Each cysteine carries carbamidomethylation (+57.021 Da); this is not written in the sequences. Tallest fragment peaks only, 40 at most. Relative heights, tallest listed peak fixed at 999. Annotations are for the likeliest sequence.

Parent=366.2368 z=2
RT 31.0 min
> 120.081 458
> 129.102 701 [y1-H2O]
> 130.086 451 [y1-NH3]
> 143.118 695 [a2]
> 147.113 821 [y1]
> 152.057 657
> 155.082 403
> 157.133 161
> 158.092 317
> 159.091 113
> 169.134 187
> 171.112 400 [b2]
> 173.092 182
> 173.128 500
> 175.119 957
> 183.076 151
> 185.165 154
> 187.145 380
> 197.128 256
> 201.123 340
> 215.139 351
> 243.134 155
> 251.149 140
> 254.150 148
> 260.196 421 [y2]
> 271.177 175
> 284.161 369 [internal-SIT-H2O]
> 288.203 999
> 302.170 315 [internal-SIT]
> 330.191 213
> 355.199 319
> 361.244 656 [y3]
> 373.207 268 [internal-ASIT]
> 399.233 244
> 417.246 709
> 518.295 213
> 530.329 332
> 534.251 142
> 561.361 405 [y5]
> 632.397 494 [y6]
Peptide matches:
- VASITLK, secure, 99%
Modified residues: none | Monoisotopic mass: 730.4589 Da | Share of listed intensity explained: 39% | Bonds covered: 5 of 6 | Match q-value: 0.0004 | Protein match: Exported protein (PMI3657, B4EXK7) | Taxon: Proteus mirabilis | Residues whose order the peaks leave open: S3-I4

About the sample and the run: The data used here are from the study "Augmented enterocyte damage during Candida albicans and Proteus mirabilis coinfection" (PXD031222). The study covers Candida albicans and Proteus mirabilis HI4320. Experimental condition: strain: HI4320; medium: KBM cell culture medium; treatment: none (unconditioned medium); time: 5 h. Digestion enzyme: trypsin. Instrument | Q Exactive HF.